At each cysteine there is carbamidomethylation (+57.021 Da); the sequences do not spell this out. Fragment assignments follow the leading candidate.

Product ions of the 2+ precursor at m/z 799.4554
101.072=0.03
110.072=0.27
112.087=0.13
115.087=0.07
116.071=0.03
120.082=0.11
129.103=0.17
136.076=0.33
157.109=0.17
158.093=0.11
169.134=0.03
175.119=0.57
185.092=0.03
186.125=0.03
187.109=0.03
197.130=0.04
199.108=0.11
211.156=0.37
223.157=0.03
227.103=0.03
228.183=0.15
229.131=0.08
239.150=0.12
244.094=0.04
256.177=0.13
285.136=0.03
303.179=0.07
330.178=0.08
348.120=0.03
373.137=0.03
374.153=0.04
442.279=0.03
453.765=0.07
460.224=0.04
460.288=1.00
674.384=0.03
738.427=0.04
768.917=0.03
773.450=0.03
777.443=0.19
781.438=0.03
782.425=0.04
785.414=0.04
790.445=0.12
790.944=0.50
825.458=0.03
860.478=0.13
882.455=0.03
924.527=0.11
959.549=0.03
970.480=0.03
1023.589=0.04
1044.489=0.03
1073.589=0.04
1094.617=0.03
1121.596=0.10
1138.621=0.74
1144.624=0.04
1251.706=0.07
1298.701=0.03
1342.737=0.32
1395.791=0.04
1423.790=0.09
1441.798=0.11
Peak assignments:
  460.288 y4
  1138.621 b11
  175.119 y1
  790.944 precursor-NH3 2+
  1342.737 y13
  157.109 y1-H2O
  228.183 a2
  860.478 y8
  256.177 b2
  112.087 Imm-R-NH3
  239.150 b2-NH3
  790.445 precursor-H2O 2+
  1441.798 y14
  924.527 b9
  158.093 y1-NH3
  199.108 internal-PT
  1121.596 b11-NH3
  1423.790 b14
  330.178 y3-NH3
  229.131 y2-NH3
  453.765 b9-H2O 2+
  1251.706 b12
  197.130 internal-VP
  1395.791 a14
  738.427 b7
  1023.589 b10
  1144.624 y11
  1073.589 y10
  169.134 internal-VP-CO
  773.450 y7
  959.549 y9
  187.109 internal-VS
  442.279 y4-H2O
  674.384 y6
  825.458 b8
Proposed sequence: RVPTANVSVVDLTAR
Conf.: 0.99
Formula: C68H120N22O22 | Monoisotopic mass: 1596.8948 Da | Precursor mass error: +0.9 ppm | Cleavages seen: 12 of 14 | From protein: Glyceraldehyde-3-phosphate dehydrogenase (gpd-1, P54118) | Location: 233-247 | Precursor neutral mass: 1596.896 Da | Termini: one end was not made by the enzyme | Order taken from the database: P3-T4, T13-A14

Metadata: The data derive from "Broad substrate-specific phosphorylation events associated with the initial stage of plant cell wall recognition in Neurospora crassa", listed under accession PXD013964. In terms of species, the sample is from Neurospora crassa. The sample: strain: FGSC 2489; genotype: wild type; medium: Vogel's salts, pre-grown on 2% sucrose; treatment: D-galacturonic acid + L-rhamnose; dose: 1 mM each; time: 2 minute. Peptides were generated by digestion with trypsin. Recorded on Q Exactive.